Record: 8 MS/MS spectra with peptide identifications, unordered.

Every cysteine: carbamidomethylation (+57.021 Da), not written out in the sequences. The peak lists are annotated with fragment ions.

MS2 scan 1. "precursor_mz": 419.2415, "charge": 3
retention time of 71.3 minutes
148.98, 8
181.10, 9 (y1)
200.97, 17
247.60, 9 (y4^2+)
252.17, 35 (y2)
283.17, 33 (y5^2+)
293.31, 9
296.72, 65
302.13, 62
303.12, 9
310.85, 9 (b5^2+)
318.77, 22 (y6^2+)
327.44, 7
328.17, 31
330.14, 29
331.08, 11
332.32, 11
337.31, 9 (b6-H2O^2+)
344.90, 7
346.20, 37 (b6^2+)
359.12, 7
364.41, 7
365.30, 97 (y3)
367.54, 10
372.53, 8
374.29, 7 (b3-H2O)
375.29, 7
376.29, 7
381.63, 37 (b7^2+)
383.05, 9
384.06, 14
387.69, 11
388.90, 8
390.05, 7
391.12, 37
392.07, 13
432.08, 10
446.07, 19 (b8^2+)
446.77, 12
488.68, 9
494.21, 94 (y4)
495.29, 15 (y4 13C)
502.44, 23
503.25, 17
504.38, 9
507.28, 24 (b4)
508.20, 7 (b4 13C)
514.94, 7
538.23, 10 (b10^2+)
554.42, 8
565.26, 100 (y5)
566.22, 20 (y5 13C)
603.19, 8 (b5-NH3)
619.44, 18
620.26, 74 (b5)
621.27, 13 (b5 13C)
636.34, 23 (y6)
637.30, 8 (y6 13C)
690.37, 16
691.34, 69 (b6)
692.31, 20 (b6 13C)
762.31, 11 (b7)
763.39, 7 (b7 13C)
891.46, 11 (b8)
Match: K[Label:2H(4)]VCDIAAELAR[Label:13C(6)] - 99%
Calculated mass: 1254.6999 Da
Intensity explained: 61%
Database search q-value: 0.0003
From protein: Importin-5 (IPO5, O00410)
Protein's organism: Homo sapiens

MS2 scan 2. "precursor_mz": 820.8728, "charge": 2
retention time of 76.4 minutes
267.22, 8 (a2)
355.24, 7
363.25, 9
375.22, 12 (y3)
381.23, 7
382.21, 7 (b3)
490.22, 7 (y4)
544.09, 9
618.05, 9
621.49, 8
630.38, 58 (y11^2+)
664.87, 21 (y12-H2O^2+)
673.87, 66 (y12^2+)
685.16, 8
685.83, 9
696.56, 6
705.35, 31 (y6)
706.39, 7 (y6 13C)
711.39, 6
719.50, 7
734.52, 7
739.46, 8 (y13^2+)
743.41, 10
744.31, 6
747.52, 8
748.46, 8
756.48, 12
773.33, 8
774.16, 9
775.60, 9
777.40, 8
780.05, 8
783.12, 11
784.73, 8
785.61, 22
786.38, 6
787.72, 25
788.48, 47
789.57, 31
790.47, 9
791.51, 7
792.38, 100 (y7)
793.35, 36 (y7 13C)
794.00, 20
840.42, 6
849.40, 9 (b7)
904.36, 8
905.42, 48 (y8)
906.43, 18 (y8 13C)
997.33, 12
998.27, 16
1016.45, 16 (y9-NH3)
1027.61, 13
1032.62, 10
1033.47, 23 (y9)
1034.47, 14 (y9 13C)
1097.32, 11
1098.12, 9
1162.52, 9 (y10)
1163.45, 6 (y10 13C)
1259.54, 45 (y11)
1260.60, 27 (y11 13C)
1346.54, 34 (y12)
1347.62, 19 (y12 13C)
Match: YMSPEQISSQDYGK[Label:13C(6)15N(2)] - 99%
Calculated mass: 1639.7279 Da
Intensity explained: 58%
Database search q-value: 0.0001
From protein: Interferon-induced, double-stranded RNA-activated protein kinase (EIF2AK2, P19525)
Protein's organism: Homo sapiens

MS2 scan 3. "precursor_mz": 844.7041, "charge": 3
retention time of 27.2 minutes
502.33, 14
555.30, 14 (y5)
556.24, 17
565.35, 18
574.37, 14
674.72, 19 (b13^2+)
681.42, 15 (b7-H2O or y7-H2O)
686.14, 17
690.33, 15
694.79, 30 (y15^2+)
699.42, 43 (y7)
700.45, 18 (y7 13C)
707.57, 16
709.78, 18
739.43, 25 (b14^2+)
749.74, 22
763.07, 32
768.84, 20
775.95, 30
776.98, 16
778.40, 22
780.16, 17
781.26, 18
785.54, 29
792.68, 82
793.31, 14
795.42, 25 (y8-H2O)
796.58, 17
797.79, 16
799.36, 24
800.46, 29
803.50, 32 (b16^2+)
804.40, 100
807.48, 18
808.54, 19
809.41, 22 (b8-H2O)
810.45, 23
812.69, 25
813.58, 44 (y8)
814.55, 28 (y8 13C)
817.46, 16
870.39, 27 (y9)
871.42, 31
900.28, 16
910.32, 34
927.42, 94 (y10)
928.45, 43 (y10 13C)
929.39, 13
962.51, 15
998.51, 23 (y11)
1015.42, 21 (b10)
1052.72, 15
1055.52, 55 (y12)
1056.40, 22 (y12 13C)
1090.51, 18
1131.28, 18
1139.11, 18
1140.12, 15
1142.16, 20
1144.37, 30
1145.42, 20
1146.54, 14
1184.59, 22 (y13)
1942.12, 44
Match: SSR[Label:13C(6)15N(4)]PSSSQSTEGM[Oxidation]EGAGGNGSSNVHV - 90%
Calculated mass: 2531.0818 Da
Intensity explained: 37%
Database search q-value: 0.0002
From protein: Polycystin-2 (PKD2, Q13563)
Protein's organism: Homo sapiens

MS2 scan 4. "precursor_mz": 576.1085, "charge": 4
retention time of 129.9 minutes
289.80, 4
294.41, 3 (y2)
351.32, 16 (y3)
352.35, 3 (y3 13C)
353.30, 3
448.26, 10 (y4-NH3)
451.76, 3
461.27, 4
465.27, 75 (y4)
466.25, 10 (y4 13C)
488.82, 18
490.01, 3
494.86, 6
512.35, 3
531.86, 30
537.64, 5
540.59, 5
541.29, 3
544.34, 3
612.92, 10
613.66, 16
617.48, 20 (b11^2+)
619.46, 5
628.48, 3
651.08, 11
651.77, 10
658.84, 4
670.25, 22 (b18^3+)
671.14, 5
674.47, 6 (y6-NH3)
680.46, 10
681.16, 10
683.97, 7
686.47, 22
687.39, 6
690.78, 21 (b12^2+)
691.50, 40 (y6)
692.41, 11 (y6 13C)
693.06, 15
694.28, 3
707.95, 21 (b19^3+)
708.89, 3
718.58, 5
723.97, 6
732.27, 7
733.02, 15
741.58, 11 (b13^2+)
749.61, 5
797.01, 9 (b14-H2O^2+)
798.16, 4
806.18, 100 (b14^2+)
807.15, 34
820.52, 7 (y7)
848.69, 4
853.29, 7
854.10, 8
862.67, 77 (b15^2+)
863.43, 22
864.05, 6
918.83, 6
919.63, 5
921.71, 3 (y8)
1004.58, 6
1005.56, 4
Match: LISIHIK[Label:2H(4)]VDPLFTELLNGIR[Label:13C(6)] - 90%
Calculated mass: 2300.3865 Da
Intensity explained: 55%
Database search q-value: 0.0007
From protein: Stalled ribosome sensor GCN1 (GCN1, Q92616)
Protein's organism: Homo sapiens

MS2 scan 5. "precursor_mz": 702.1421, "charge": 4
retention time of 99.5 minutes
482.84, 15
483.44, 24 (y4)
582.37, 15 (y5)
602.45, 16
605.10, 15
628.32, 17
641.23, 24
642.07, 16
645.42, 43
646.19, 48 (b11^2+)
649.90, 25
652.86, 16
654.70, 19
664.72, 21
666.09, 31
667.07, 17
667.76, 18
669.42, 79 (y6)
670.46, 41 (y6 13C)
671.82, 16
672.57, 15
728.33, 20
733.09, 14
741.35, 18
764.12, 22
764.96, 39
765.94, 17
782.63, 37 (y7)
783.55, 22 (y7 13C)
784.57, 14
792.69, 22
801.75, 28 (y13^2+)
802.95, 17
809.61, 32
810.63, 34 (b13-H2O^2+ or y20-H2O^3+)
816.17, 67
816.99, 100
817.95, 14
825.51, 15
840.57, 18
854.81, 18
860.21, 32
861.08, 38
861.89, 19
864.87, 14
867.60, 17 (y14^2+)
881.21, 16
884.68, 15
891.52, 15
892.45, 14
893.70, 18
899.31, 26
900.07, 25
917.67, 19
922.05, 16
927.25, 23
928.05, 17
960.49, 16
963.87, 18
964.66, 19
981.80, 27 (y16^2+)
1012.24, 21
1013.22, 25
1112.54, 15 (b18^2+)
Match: LLK[Label:2H(4)]PECVLDK[Label:2H(4)]SWCQEELSVAVK[Label:2H(4)]R[Label:13C(6)] - 99%
Calculated mass: 2804.5414 Da
Intensity explained: 25%
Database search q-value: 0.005
From protein: Stalled ribosome sensor GCN1 (GCN1, Q92616)
Protein's organism: Homo sapiens

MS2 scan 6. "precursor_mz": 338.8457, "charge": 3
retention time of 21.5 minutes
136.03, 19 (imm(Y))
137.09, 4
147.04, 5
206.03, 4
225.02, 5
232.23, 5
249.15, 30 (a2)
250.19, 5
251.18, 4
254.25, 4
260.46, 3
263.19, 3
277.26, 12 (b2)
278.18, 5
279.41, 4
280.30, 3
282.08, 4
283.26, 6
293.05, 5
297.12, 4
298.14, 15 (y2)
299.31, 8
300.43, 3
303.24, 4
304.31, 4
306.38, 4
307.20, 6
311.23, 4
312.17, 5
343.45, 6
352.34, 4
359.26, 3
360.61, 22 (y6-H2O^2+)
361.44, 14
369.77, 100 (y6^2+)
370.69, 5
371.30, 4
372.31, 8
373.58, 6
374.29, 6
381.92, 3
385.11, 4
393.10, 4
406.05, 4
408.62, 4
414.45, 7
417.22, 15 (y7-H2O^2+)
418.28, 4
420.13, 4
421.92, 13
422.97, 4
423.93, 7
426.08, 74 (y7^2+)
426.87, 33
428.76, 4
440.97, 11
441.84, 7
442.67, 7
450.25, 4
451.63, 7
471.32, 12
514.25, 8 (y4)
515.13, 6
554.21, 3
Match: YLSHSEFK[Label:2H(4)] - 95%
Calculated mass: 1013.5120 Da
Intensity explained: 48%
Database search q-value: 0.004
From protein: Stalled ribosome sensor GCN1 (GCN1, Q92616)
Protein's organism: Homo sapiens

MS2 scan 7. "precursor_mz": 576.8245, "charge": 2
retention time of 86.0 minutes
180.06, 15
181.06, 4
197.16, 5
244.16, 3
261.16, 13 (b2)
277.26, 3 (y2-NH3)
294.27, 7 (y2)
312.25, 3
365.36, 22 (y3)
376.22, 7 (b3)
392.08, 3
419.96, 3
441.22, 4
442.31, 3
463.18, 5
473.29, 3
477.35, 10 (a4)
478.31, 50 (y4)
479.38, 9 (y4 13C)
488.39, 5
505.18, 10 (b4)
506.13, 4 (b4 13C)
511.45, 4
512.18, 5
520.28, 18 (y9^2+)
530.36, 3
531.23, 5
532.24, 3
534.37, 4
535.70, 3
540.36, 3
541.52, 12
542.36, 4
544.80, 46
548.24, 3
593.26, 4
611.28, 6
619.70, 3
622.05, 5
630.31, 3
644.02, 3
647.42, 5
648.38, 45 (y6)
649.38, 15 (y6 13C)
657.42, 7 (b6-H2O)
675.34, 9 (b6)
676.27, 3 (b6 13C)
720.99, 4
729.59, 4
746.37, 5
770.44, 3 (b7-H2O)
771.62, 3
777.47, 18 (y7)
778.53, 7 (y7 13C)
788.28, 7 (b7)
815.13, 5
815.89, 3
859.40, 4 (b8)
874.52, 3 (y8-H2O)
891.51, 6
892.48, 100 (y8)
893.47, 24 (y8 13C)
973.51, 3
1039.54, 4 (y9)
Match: LM[Oxidation]DEAVLALR[Label:13C(6)] - 99%
Calculated mass: 1151.6316 Da
Intensity explained: 66%
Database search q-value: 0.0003
From protein: Stalled ribosome sensor GCN1 (GCN1, Q92616)
Protein's organism: Homo sapiens

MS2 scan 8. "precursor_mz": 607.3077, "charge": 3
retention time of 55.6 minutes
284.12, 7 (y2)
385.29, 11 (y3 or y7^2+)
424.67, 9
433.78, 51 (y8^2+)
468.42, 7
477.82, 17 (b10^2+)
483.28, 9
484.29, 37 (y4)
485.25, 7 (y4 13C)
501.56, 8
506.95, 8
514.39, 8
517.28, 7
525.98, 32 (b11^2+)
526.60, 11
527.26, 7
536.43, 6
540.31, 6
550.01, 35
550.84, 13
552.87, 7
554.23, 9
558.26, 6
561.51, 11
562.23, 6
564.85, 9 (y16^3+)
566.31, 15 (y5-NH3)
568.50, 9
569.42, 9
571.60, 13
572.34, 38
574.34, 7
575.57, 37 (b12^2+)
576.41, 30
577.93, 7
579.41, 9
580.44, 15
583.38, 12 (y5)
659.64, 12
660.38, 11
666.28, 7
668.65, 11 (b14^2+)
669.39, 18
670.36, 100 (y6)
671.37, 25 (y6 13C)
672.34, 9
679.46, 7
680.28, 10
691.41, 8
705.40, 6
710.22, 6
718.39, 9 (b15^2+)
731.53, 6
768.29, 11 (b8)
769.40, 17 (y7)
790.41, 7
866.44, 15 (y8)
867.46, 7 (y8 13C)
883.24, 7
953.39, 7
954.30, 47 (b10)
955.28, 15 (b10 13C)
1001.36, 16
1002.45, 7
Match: AGGEDR[Label:13C(6)15N(4)]GDGEPVSVVTVR[Label:13C(6)15N(4)] - 90%
Calculated mass: 1818.8975 Da
Intensity explained: 52%
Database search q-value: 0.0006
From protein: FH1/FH2 domain-containing protein 1 (FHOD1, Q9Y613)
Protein's organism: Homo sapiens

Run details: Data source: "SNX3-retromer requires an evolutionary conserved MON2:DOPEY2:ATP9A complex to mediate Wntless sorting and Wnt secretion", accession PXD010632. The analysed material came from Homo sapiens. Recorded for this sample: strain: RPE-1; material: cell lysate; extract: GFP nanotrap immunoprecipitation; silac channels: GFP (light), GFP-SNX3 (medium), GFP-SNX12 (heavy). Enzymatic digestion was performed using trypsin. Instrument: LTQ Orbitrap Velos (fragmentation by CID). Fragment m/z values are accurate only to about 0.5.